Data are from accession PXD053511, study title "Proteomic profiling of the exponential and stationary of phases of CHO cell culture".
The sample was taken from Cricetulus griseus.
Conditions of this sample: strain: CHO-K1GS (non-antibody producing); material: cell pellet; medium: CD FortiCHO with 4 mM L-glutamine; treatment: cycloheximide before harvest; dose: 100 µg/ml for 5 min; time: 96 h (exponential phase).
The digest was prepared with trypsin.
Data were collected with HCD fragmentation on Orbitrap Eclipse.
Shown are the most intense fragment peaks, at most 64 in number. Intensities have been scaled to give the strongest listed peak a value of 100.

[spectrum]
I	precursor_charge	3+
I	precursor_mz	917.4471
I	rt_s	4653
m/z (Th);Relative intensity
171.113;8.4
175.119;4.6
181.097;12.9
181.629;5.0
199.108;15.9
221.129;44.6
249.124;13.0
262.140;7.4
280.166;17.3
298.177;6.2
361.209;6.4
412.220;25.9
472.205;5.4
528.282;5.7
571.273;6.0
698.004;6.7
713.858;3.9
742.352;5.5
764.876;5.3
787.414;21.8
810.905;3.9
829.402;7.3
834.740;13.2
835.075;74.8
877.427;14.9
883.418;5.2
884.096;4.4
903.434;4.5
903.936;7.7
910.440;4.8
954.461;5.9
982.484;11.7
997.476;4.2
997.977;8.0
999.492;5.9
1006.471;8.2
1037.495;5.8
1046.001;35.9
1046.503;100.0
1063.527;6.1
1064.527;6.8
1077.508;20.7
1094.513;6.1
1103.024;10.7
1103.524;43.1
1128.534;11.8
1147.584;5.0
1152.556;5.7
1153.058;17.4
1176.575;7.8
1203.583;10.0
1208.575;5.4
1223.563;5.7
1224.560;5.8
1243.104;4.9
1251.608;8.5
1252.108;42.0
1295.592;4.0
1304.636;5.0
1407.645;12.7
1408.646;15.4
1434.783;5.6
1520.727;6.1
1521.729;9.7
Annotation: a2 = 221.129, b2 = 249.124, y2 = 262.140, PTV-18 internal = 280.166, PTV internal = 298.177, y3 = 361.209, PTVN internal = 412.220, PSTGE internal = 472.205, b5-18 = 528.282, PSTGEV internal = 571.273, y24^3+ = 834.740, y8 = 877.427, y17^2+ = 903.434, y17^2+ isotope = 903.936, y19^2+ = 997.476, y19^2+ isotope = 997.977, y9 = 1006.471, y20-17^2+ = 1037.495, y20^2+ = 1046.001, b21-18^2+ = 1064.527, y10 = 1077.508, y21-17^2+ = 1094.513, y21^2+ = 1103.024, y22^2+ = 1152.556, y11 = 1176.575, y24-17^2+ = 1243.104, y24^2+ = 1251.608, y12 = 1304.636, y13 = 1407.645, y13 isotope = 1408.646, y14 = 1520.727, y14 isotope = 1521.729
Call: TFPTVNPSTGEVICQVAEGSKEDVDK
Estimated confidence: 99%
Formula: C117H188N30O44S
Theoretical neutral mass: 2749.3116 Da
Intensity explained: 43%
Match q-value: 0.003
Order not fixed by the main ion series: T1-F2, P3-T4, S8-T9, G10-V12, G19-D23, D25-K26